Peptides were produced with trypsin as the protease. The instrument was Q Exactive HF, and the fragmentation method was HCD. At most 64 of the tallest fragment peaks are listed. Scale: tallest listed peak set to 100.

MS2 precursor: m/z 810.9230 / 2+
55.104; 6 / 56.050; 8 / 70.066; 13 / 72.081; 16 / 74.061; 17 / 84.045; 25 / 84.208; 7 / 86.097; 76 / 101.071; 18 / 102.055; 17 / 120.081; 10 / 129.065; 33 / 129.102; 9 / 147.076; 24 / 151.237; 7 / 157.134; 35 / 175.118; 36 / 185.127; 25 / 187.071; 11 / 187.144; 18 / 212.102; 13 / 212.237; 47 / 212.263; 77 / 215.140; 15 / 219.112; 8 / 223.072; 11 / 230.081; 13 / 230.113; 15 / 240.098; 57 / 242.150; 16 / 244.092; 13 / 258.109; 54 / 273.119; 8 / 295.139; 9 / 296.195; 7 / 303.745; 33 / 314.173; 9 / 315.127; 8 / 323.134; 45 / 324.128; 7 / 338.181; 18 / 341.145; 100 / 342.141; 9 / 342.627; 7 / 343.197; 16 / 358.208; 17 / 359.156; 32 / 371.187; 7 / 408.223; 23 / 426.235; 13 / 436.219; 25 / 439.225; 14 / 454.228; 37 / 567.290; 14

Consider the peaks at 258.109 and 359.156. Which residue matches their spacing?
The gap comes to 101.047. The residue that fits is threonine (T), residue mass 101.048.

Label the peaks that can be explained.
72.081 = Imm-V; 74.061 = Imm-T; 84.045 = Imm-E-H2O; 86.097 = Imm-L/I; 101.071 = Imm-Q; 102.055 = a1; 175.118 = y1; 187.144 = internal TL-CO; 215.140 = internal TL; 230.113 = a2; 240.098 = b2-H2O; 242.150 = internal LQ; 258.109 = b2; 338.181 = y2; 341.145 = b3-H2O; 343.197 = internal QTL; 359.156 = b3; 439.225 = y3; 454.228 = b4-H2O; 567.290 = y4

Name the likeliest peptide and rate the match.
EQTLQLVNQQTYR, probability 99%

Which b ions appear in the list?
b2 and b3.

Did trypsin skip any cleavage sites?
No missed sites.

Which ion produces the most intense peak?
The m/z 341.145 peak is b3-H2O, meaning the first 3 residues (EQT), charge 1+ after loss of water.